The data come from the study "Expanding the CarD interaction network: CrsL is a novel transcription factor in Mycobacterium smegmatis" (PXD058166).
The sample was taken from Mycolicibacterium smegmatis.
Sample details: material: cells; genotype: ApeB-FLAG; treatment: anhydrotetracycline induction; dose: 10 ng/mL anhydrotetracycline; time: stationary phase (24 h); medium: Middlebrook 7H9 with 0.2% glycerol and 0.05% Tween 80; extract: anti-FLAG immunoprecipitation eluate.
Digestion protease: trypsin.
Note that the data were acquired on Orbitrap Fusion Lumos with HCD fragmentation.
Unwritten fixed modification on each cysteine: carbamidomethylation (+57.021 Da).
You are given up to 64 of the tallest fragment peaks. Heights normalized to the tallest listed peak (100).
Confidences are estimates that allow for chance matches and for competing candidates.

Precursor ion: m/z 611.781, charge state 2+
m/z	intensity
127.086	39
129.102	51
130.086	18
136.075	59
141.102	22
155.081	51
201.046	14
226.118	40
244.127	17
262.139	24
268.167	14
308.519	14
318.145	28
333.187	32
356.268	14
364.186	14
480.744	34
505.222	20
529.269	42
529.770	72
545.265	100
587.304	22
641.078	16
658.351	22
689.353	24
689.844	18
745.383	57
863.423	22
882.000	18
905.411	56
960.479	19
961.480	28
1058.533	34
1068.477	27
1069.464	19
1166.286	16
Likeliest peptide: GPYCSLPDSAR
Posterior probability: 0.99
Could also be: none found
Modified residues: only the fixed ones | Elemental formula: C51H79N15O18S | Explained intensity: 43% | Bonds covered: 6 of 10 | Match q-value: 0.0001 | From protein: Sec-independent protein translocase protein TatC (tatC, I7GCD3) | Taxon: Mycolicibacterium smegmatis
Fragment annotation: 333.187 -> y3 +SAR; 545.265 -> y5 +PD; 658.351 -> y6 +L; 745.383 -> y7 +S; 905.411 -> y8 +C; 1068.477 -> y9 +Y; 155.081 -> b2 +GP; 318.145 -> b3 +Y; 364.186 -> y7-H2O 2+; 127.086 -> a2; 136.075 -> imm Y